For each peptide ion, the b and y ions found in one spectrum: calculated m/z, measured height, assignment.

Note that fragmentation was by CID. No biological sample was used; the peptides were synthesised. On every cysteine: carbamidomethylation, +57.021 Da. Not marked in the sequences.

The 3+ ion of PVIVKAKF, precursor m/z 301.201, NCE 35
166.086 / 19 y1; 183.113 / 6 y3^2; 197.128 / 28 b2; 247.160 / 3 y4^2; 294.181 / 6 y2; 310.213 / 36 b3; 353.237 / 47 y6^2; 365.218 / 36 y3; 368.758 / 33 b7^2; 402.771 / 100 y7^2
409.281 / 11 b4; 493.313 / 14 y4; 592.382 / 6 y5

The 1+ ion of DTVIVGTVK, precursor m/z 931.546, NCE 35
316.150 / 28 b3; 347.229 / 19 y3; 404.250 / 67 y4; 429.234 / 59 b4; 503.319 / 100 y5; 528.303 / 51 b5; 585.324 / 16 b6; 616.403 / 48 y6; 686.372 / 31 b7; 715.471 / 15 y7
785.440 / 14 b8; 816.519 / 77 y8

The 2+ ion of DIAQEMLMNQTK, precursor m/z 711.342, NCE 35
229.118 / 7 b2; 248.160 / 10 y2; 300.155 / 7 b3; 376.219 / 14 y3; 428.214 / 7 b4; 490.262 / 100 y4; 557.257 / 29 b5; 561.768 / 20 y9^2; 597.286 / 74 y10^2; 621.302 / 89 y5
653.828 / 3 y11^2; 688.297 / 38 b6; 734.387 / 53 y6; 801.381 / 61 b7; 865.427 / 60 y7; 932.422 / 74 b8; 994.470 / 55 y8; 1046.464 / 16 b9; 1122.528 / 18 y9; 1174.523 / 21 b10
1193.565 / 17 y10; 1275.571 / 22 b11

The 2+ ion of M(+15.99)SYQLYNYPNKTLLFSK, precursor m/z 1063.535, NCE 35
381.213 / 17 y3; 398.138 / 6 b3; 475.787 / 1 y8^2; 494.297 / 15 y4; 526.197 / 7 b4; 605.845 / 2 y10^2; 607.381 / 10 y5; 639.281 / 12 b5; 708.429 / 18 y6; 709.824 / 2 b11^2
744.398 / 3 y12^2; 760.348 / 2 b12^2; 800.940 / 11 y13^2; 802.344 / 10 b6; 816.890 / 2 b13^2; 836.524 / 6 y7; 864.970 / 20 y14^2; 873.432 / 7 b14^2; 916.387 / 16 b7; 946.966 / 28 b15^2
950.567 / 6 y8; 990.482 / 11 b16^2; 1047.620 / 100 y9; 1079.450 / 21 b8; 1176.503 / 2 b9; 1210.683 / 52 y10; 1290.546 / 2 b10; 1324.726 / 61 y11; 1418.641 / 3 b11; 1487.789 / 61 y12
1519.689 / 7 b12; 1600.873 / 29 y13; 1632.773 / 14 b13; 1728.932 / 10 y14; 1745.857 / 19 b14; 1892.925 / 11 b15; 1979.027 / 2 y16; 1979.957 / 1 b16

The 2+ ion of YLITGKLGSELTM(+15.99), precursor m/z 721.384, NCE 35
267.101 / 19 y2; 277.155 / 38 b2; 380.185 / 15 y3; 390.239 / 17 b3; 395.247 / 4 b7^2; 447.734 / 4 y8^2; 467.274 / 4 b9^2; 476.244 / 2 y9^2; 491.286 / 19 b4; 509.228 / 42 y4
526.768 / 8 y10^2; 531.795 / 2 b10^2; 548.308 / 9 b5; 583.310 / 57 y11^2; 588.337 / 9 b11^2; 596.260 / 23 y5; 638.861 / 38 b12^2; 639.852 / 23 y12^2; 653.281 / 30 y6; 676.403 / 26 b6
766.365 / 30 y7; 789.487 / 36 b7; 846.508 / 32 b8; 894.460 / 23 y8; 933.540 / 15 b9; 951.482 / 70 y9; 1052.529 / 100 y10; 1062.583 / 28 b10; 1165.613 / 49 y11; 1175.667 / 45 b11
1276.715 / 43 b12; 1278.697 / 2 y12

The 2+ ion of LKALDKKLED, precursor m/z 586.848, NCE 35
242.186 / 18 b2; 263.087 / 4 y2; 313.223 / 9 b3; 376.171 / 4 y3; 399.266 / 3 b7^2; 426.307 / 8 b4; 430.740 / 3 y7^2; 455.808 / 15 b8^2; 466.258 / 15 y8^2; 504.266 / 17 y4
520.329 / 100 b9^2; 530.306 / 33 y9^2; 541.334 / 37 b5; 632.361 / 44 y5; 669.429 / 14 b6; 747.388 / 30 y6; 797.524 / 14 b7; 860.472 / 29 y7; 910.608 / 21 b8; 931.509 / 95 y8
1039.651 / 2 b9